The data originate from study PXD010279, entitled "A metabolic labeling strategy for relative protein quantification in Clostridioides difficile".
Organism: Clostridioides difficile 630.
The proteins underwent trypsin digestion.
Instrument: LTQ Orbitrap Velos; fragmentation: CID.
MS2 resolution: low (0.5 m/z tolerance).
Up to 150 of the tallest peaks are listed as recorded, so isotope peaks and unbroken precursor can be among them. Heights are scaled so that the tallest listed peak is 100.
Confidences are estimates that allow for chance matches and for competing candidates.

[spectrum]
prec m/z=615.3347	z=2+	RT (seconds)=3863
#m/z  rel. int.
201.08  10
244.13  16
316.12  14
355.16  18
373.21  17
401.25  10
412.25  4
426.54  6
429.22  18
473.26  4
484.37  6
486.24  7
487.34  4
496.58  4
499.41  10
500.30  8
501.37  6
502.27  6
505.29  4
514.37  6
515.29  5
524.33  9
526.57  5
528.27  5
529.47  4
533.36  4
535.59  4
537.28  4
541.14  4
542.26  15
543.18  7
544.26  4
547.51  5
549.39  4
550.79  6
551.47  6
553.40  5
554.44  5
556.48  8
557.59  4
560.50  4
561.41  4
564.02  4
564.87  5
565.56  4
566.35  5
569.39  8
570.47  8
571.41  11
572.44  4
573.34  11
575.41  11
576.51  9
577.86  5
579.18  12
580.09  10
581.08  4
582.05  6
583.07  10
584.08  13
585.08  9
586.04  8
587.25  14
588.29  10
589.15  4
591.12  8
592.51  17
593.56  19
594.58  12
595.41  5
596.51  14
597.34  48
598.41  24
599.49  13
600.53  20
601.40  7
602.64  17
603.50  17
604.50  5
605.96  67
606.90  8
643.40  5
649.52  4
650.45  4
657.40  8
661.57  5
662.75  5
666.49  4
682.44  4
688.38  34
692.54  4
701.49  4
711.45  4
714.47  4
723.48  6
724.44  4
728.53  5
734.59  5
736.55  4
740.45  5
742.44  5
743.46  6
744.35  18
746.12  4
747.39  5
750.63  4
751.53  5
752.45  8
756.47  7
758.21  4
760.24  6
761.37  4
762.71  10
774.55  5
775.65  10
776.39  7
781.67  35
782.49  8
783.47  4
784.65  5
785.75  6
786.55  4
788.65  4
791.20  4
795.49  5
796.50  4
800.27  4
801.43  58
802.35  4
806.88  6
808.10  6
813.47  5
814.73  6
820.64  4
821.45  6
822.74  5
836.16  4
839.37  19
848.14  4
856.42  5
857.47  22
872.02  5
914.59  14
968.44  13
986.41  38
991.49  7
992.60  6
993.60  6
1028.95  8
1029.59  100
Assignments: 244.13 y2+, 373.21 y3+, 486.24 y4+, 573.34 y5+, 688.38 y6+, 801.43 y7+, 914.59 y8+, 1029.59 y9+, 201.08 b2+, 316.12 b3+, 429.22 b4+, 542.26 b5+, 657.40 b6+, 744.35 b7+, 857.47 b8+, 986.41 b9+, 355.16 y3-H2O+, 524.33 b5-H2O+, 839.37 b8-H2O+, 968.44 b9-H2O+, 401.25 a4+ or y7++, 605.96 prec-H2O++, 543.18 b5+ 13C, 802.35 y7+ 13C
Interpretation: TVDIIDSLEPK
Estimated confidence: very strong
Monoisotopic mass: 1228.6551 Da | Precursor error: -0.2 ppm | Explained intensity: 38% | Protein: Protein translocase subunit SecA 1 (secA1, Q18CN0) | Protein positions: 22-32 | Observed mass: 1228.655 Da